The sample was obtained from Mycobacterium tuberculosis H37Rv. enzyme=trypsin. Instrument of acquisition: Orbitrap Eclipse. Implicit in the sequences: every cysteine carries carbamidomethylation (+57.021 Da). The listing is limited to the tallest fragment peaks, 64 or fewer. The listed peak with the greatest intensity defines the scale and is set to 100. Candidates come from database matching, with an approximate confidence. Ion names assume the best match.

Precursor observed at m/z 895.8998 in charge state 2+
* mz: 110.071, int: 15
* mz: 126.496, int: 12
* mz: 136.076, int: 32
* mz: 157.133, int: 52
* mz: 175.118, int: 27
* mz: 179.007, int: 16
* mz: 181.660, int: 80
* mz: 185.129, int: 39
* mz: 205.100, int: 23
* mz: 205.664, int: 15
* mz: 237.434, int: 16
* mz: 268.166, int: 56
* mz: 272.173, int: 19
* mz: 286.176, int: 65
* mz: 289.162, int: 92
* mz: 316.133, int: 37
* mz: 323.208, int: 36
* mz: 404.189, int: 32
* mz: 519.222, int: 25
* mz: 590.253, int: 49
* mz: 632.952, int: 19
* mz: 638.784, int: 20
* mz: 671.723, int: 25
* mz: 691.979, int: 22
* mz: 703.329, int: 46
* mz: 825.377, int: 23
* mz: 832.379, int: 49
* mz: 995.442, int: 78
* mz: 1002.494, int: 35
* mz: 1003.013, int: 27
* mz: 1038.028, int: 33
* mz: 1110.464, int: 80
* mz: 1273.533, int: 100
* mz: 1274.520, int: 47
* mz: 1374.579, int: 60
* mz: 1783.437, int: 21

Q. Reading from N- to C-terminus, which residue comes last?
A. The residue is arginine (R).

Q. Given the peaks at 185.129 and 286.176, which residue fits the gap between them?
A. Here the gap is 101.047, a match for threonine (T) with its residue mass of 101.048.

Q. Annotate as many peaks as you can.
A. 136.08 (Y immonium); 157.13 (a2); 175.12 (y1); 185.13 (b2); 268.17 (b3-18); 286.18 (b3); 289.16 (y2); 404.19 (y3); 590.25 (y5); 832.38 (y7); 995.44 (y8); 1110.46 (y9); 1273.53 (y10); 1374.58 (y11)

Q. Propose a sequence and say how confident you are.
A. ALTMTYDYELADDNR, probability 0.99